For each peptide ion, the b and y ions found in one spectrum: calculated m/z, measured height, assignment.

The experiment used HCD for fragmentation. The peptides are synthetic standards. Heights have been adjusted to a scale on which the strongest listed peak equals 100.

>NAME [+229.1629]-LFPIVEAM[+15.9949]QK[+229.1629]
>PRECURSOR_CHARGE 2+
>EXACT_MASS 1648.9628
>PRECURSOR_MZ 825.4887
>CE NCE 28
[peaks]
m=343.2543 i=62 b1
m=376.2757 i=10 y1
m=490.3227 i=100 b2
m=504.3343 i=7 y2
m=580.8310 i=5 y8++
m=587.3754 i=4 b3
m=651.3697 i=3 y3
m=654.3652 i=14 y9++
m=700.4595 i=8 b4
m=722.4068 i=7 y4
m=799.5280 i=7 b5
m=851.4494 i=7 y5
m=928.5705 i=6 b6
m=950.5178 i=4 y6
m=999.6076 i=3 b7
m=1160.6547 i=21 y8
m=1307.7230 i=5 y9

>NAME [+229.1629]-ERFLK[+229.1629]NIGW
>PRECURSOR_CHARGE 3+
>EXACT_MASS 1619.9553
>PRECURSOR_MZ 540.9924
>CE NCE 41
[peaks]
m=205.0972 i=97 y1
m=258.1606 i=63 b2++
m=262.1186 i=100 y2
m=331.6948 i=10 b3++
m=359.2128 i=50 b1
m=375.2027 i=7 y3
m=388.2368 i=17 b4++
m=480.2974 i=10 y6++
m=515.3139 i=30 b2
m=566.8658 i=37 b5++
m=623.8873 i=93 b6++
m=631.8822 i=57 y8++
m=662.3823 i=13 b3
m=680.4293 i=7 b7++
m=708.9400 i=13 b8++
m=775.4664 i=70 b4
m=846.5035 i=27 y5
m=959.5876 i=23 y6
m=1106.6560 i=20 y7

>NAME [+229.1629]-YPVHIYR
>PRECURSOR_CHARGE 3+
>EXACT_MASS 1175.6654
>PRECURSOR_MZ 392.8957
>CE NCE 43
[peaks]
m=175.1190 i=44 y1
m=294.6663 i=8 y4++
m=338.1823 i=21 y2
m=393.2336 i=100 b1
m=451.2664 i=21 y3
m=490.2863 i=13 b2
m=588.3253 i=7 y4
m=589.3547 i=9 b3
m=687.3937 i=1 y5

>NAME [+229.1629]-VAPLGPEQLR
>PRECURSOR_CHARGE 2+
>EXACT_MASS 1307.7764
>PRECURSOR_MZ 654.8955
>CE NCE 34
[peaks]
m=175.1190 i=34 y1
m=288.2030 i=5 y2
m=329.2386 i=89 b1
m=400.2757 i=91 b2
m=416.2616 i=24 y3
m=455.2613 i=5 y8++
m=490.7798 i=4 y9++
m=497.3285 i=4 b3
m=610.4125 i=29 b4
m=642.3569 i=8 y5
m=667.4340 i=47 b5
m=699.3784 i=18 y6
m=812.4625 i=7 y7
m=893.5294 i=20 b7
m=909.5153 i=100 y8
m=980.5524 i=77 y9
m=1021.5880 i=13 b8
m=1134.6720 i=9 b9

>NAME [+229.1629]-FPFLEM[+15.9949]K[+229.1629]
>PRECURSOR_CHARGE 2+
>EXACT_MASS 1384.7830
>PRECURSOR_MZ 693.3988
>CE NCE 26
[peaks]
m=376.2757 i=5 y1
m=377.2386 i=100 b1
m=474.2914 i=2 b2
m=505.2831 i=23 y6++
m=523.3112 i=10 y2
m=621.3598 i=4 b3
m=652.3537 i=7 y3
m=734.4438 i=6 b4
m=765.4378 i=5 y4
m=863.4865 i=10 b5
m=912.5062 i=2 y5
m=1009.5590 i=65 y6

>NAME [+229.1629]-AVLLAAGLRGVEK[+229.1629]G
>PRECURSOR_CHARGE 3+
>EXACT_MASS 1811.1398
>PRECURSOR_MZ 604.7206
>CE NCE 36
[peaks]
m=301.2073 i=57 b1
m=400.2757 i=46 b2
m=433.2972 i=46 y2
m=437.7690 i=10 y6++
m=494.3111 i=7 y7++
m=513.3598 i=49 b3
m=522.8218 i=9 y8++
m=547.8660 i=50 b9++
m=558.3403 i=18 y9++
m=562.3398 i=49 y3
m=576.3767 i=11 b10++
m=593.8589 i=32 y10++
m=626.4438 i=68 b4
m=650.4009 i=29 y11++
m=661.4082 i=17 y4
m=690.4323 i=27 b12++
m=697.4810 i=51 b5
m=706.9430 i=64 y12++
m=718.4297 i=100 y5
m=756.4772 i=65 y13++
m=768.5181 i=34 b6
m=825.5396 i=50 b7
m=938.6236 i=9 b8

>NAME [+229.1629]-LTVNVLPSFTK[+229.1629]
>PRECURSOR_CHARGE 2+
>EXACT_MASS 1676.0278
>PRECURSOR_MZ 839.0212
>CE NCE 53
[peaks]
m=343.2543 i=100 b1
m=376.2757 i=23 y1
m=444.3019 i=81 b2
m=477.3234 i=13 y2
m=543.3704 i=32 b3
m=624.3918 i=4 y3
m=657.4133 i=55 b4
m=711.4238 i=4 y4
m=756.4817 i=5 b5
m=808.4766 i=6 y5

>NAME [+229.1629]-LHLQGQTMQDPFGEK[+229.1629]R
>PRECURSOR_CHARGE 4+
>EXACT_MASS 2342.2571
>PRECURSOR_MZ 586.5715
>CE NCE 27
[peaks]
m=175.1190 i=1 y1
m=240.6602 i=3 b2++
m=266.6920 i=3 y2++
m=297.2023 i=4 b3++
m=343.2543 i=2 b1
m=361.2315 i=24 b4++
m=389.7423 i=7 b5++
m=453.7716 i=16 b6++
m=480.3132 i=19 b2
m=481.7847 i=100 y6++
m=504.2954 i=10 b7++
m=539.2982 i=5 y7++
m=569.8157 i=3 b8++
m=584.2963 i=3 y13+++
m=593.3973 i=13 b3
m=603.3275 i=15 y8++
m=621.9910 i=3 y14+++
m=633.8450 i=3 b9++
m=668.8477 i=17 y9++
m=691.3584 i=40 b10++
m=719.3715 i=28 y10++
m=721.4558 i=4 b4
m=778.4773 i=2 b5
m=783.4008 i=6 y11++
m=811.9116 i=36 y12++
m=813.4190 i=2 b12++
m=875.9409 i=4 y13++
m=906.5359 i=2 b6
m=962.5621 i=2 y6